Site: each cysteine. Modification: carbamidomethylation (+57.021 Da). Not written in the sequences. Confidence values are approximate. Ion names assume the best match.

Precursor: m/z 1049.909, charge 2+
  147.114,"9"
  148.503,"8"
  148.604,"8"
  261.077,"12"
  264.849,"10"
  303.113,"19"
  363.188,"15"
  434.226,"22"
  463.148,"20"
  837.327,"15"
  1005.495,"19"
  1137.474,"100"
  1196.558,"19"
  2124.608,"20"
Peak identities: y1 (147.114), b3 (303.113), y3 (363.188), y4 (434.226), b4 (463.148), y10 (1137.474)
Proposed peptide: ACACNEQQGEEMQEASEK
Est. probability: 90%
Modifications: only the fixed ones | Calculated mass: 2097.8038 Da | Matched intensity: 63% | Bond coverage: 6 of 17 | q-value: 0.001 | Order not fixed by the main ion series: A1-A3, N5-Q8, G9-E14, S16-E17

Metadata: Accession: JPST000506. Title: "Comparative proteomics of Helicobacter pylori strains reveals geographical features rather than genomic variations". Sample details: organism: Helicobacter pylori. The protease here was trypsin.